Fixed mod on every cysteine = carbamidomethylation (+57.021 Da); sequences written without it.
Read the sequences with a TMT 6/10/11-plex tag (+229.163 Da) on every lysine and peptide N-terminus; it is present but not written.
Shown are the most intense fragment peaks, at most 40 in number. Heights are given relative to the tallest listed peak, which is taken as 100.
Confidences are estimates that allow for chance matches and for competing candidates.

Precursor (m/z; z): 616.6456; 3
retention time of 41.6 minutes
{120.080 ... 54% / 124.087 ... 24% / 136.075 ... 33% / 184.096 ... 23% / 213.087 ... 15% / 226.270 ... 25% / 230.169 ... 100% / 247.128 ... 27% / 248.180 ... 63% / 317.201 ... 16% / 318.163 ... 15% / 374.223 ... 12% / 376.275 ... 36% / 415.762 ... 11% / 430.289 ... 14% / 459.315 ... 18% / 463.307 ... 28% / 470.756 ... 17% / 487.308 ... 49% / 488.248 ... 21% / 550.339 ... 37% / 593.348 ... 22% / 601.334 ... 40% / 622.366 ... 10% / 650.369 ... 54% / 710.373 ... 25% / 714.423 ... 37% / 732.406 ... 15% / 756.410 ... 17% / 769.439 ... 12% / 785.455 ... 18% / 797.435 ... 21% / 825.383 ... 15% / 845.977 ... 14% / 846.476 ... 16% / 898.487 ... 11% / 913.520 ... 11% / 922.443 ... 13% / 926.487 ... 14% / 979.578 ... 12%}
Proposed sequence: SGIYFEPDCSSK
Probability: 99%
Theoretical neutral mass: 1846.9177 Da
Cleavages seen: 10 of 11
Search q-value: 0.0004
Taxon: Homo sapiens
Assignments:
  376.275 y1
  463.307 y2
  550.339 y3
  710.373 y4
  922.443 y6
  317.201 b1
  374.223 b2
  487.308 b3
  650.369 b4
  797.435 b5
  926.487 b6
  459.315 a3
  769.439 a5
  898.487 a6
  213.087 internal PD
  120.080 imm. F
  136.075 imm. Y
  230.169 tag ion

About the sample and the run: Species of origin: Homo sapiens. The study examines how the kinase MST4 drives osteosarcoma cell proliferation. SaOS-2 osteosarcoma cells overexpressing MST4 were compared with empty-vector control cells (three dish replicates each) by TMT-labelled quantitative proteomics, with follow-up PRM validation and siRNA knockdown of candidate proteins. The sample: strain: SaOS-2; material: osteosarcoma cells; tmt mix: MST4 overexpression and empty vector control, three replicates each. Enzyme used for proteolysis: trypsin. Instrument and fragmentation method: Orbitrap Fusion, HCD.